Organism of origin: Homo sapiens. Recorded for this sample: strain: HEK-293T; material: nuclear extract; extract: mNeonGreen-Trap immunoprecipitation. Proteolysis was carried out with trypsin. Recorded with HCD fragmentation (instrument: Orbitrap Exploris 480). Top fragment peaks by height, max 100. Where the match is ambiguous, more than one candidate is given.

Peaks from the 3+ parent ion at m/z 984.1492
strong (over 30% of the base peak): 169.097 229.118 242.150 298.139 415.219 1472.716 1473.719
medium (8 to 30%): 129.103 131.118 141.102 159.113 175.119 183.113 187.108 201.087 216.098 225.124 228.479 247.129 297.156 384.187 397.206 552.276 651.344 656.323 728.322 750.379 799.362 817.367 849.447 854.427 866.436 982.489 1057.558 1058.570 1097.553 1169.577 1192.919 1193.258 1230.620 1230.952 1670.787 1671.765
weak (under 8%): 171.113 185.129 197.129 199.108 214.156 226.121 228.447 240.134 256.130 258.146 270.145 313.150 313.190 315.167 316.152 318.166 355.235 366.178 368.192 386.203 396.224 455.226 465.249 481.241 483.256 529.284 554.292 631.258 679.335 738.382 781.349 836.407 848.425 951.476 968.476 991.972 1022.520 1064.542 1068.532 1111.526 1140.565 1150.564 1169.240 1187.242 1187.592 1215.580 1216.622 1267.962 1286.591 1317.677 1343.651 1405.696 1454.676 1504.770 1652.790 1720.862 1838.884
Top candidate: SVAGASSEGAPAKETEPTPASGPAAVSQPAEV - good, 90%
Mods: none; Molecular formula: C124H200N34O49; Theoretical neutral mass: 2949.4203 Da; Precursor error: +1.8 ppm; Intensity explained: 50%; Cleavages seen: 13 of 31; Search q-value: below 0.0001; Order not fixed by the main ion series: S1-V2, S6-A10, P11-T15, E16-T18, P19-A20, S21-G22, P23-A25, V26-Q28, E31-V32
What each peak is: 415.22 (y4), 298.14 (internal PAE), 242.15 (internal AAV), 169.10 (b2-H2O), 229.12 (y2-H2O), 656.32 (internal PAKETE), 1670.79 (b18), 247.13 (y2), 854.43 (y9-NH3), 159.11 (a2), 187.11 (b2), 799.36 (b10-H2O), 384.19 (internal SQPA), 297.16 (b4-H2O), 728.32 (b9-H2O), 397.21 (y4-H2O), 817.37 (b10), 216.10 (internal GAS), 1652.79 (b18-H2O), 240.13 (b3-H2O), 318.17 (y3), 368.19 (b5-H2O), 554.29 (internal PAAVSQ), 481.24 (internal PASGPA), 386.20 (b5), 455.23 (b6-H2O), 270.15 (internal TPA), 258.15 (b3), 1111.53 (b25²⁺), 1187.59 (y25-NH3²⁺), 1343.65 (b15), 951.48 (y10-NH3), 315.17 (b4), 991.97 (b22²⁺), 1454.68 (b16-H2O), 313.15 (internal SQP), 1838.88 (b20), 256.13 (internal PAS), 226.12 (internal GAP)